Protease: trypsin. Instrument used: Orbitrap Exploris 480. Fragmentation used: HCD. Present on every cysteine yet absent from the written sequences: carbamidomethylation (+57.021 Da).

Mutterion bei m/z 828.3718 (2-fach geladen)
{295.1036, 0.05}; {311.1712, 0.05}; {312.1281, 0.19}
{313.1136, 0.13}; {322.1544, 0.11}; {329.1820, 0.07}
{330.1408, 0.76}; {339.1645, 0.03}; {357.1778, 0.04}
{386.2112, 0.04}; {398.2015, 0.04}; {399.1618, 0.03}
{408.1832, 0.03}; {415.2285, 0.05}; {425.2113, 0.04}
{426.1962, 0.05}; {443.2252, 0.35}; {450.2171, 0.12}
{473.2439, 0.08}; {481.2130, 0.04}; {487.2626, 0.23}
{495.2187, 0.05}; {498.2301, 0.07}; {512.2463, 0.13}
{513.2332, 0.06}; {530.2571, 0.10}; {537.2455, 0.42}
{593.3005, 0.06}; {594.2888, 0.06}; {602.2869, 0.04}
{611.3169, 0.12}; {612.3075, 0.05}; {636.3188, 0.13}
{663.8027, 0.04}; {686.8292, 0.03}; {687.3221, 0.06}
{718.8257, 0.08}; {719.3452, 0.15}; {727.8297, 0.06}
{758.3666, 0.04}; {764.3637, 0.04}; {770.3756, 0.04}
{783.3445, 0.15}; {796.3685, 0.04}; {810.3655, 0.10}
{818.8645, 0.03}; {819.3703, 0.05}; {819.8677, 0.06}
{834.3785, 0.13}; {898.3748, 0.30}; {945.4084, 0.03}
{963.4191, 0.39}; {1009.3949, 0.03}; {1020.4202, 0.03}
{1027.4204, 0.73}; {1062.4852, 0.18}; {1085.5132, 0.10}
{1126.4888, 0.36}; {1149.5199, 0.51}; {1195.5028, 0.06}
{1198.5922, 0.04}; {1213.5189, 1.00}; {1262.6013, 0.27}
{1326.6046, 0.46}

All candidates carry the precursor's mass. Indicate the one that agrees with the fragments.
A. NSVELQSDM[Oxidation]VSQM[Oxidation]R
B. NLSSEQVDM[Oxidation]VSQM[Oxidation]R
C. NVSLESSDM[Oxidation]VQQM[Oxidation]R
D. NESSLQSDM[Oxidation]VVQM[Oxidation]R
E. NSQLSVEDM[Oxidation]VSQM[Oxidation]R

It is E, NSQLSVEDM[Oxidation]VSQM[Oxidation]R. Matches among the b and y ions: 9 for A, 8 for B, 2 for C, 2 for D and 17 for E.

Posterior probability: 99%
Fragment annotation:
- 1213.5189: y10+
- 330.1408: b3+
- 1027.4204: y8+
- 1149.5199: y10-CH4SO+
- 1326.6046: y11+
- 537.2455: y4+
- 963.4191: y8-CH4SO+
- 1126.4888: y9+
- 443.2252: b4+
- 898.3748: y7+
- 1262.6013: y11-CH4SO+
- 312.1281: b3-H2O+
- 1062.4852: y9-CH4SO+
- 783.3445: y6+
- 636.3188: y5+
- 512.2463: b5-H2O+
- 313.1136: b3-NH3+
- 834.3785: y7-CH4SO+
- 450.2171: y3+
- 611.3169: b6-H2O+
- 322.1544: y2+
- 530.2571: b5+
- 473.2439: y4-CH4SO+
- 718.8257: y12-H2O++
- 329.1820: int SQL
- 513.2332: b5-NH3+
- 819.8677: precursor-NH3++
- 1195.5028: y10-H2O+
- 727.8297: y12++
- 819.3703: precursor-H2O++
- 426.1962: b4-NH3+
- 415.2285: a4+
- 311.1712: int SQL-H2O
- 663.8027: y11++
- 425.2113: b4-H2O+
- 796.3685: precursor-CH4SO++
- 758.3666: b7+
- 1020.4202: b9+